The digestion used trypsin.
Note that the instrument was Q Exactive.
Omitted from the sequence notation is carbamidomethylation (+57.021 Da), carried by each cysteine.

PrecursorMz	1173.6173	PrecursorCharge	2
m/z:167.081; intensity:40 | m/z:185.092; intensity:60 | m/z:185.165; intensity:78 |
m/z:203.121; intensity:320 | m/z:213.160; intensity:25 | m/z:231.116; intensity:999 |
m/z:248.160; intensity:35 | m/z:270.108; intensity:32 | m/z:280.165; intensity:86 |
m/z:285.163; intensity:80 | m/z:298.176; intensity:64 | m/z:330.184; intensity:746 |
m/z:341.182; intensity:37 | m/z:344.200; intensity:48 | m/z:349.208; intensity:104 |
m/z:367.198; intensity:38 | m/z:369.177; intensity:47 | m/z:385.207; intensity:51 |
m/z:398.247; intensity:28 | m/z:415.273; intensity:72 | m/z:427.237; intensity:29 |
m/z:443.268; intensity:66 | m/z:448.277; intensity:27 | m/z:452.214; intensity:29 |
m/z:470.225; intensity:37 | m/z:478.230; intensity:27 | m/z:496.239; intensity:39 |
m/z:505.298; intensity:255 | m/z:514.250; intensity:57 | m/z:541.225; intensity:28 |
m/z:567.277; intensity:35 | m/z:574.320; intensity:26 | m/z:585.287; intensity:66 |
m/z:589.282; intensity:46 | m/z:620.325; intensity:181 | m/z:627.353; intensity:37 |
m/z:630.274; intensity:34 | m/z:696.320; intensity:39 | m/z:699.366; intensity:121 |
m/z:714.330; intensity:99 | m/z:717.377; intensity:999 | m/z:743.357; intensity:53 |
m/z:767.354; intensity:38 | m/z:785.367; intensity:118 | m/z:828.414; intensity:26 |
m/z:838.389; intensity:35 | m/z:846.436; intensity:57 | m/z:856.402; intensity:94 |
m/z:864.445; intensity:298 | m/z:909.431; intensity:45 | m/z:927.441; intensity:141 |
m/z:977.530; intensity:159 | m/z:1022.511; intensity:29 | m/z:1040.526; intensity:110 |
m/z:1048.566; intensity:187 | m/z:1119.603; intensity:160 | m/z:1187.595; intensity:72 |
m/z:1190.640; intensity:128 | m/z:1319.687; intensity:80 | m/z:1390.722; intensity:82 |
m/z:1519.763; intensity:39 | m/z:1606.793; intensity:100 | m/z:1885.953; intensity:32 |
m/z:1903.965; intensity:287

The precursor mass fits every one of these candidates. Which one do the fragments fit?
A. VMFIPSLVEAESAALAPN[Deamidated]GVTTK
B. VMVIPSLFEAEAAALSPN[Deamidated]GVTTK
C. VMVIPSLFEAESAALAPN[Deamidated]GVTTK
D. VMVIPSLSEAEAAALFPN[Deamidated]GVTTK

Answer: D, VMVIPSLSEAEAAALFPN[Deamidated]GVTTK. Match counts for b and y ions: 7 for A, 12 for B, 12 for C and 20 for D.

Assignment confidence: 99%
Peak assignments: b2 = 231.116; y7 = 717.377; b3 = 330.184; a2 = 203.121; y8 = 864.445; y19 = 1903.965; y5 = 505.298; y10 = 1048.566; y6 = 620.325; y11 = 1119.603; y9 = 977.530; y12 = 1190.640; y7-H2O = 699.366; y3 = 349.208; y16 = 1606.793; int. IPS-H2O = 280.165; y14 = 1390.722; y13 = 1319.687; int. VI-CO = 185.165; a4 = 415.273; int. PSLSEA = 585.287; b4 = 443.268; int. IPS = 298.176; int. PS = 185.092; y8-H2O = 846.436; int. PSLSE = 514.250; int. PSLS = 385.207; int. MVI = 344.200; int. PN[Deamidated]GV = 369.177; int. PS-H2O = 167.081; y15 = 1519.763; b6 = 627.353; int. PN[Deamidated]GVT = 470.225; y2 = 248.160; y19-H2O = 1885.953; int. PN[Deamidated]G = 270.108; y4 = 448.277; int. VI = 213.160